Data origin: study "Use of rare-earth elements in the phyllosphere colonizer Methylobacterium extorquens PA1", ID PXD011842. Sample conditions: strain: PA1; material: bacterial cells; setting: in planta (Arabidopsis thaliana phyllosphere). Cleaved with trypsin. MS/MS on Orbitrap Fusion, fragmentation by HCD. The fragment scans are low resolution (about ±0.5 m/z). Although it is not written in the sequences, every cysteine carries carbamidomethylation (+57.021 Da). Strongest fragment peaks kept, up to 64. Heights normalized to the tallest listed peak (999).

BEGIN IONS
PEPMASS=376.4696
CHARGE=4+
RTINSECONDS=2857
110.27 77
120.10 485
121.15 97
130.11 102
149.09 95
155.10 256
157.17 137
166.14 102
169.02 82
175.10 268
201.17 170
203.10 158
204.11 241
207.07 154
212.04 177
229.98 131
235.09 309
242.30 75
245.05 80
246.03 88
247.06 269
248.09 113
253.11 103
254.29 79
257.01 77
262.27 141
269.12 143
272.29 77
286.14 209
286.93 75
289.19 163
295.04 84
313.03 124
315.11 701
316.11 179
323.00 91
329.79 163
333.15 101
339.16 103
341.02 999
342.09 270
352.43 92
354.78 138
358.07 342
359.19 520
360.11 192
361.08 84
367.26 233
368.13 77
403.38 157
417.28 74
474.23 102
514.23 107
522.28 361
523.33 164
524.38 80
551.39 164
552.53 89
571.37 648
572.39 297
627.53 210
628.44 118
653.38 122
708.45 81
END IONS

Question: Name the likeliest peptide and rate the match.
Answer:
#1 ALRPIFPHPDLAR, 99%

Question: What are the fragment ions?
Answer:
120.10 imm F
157.17 a(2) or y(1)-H2O
175.10 y(1)
354.78 y(6) 2+
359.19 y(3)
403.38 y(7) 2+
474.23 y(4)
551.39 b(5)
571.37 y(5)
572.39 y(5) isotope
708.45 y(6)

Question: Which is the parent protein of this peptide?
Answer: Sulfatase (Mchl_2759, B7KPL2), residues 169 to 181.

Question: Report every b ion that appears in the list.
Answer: b5.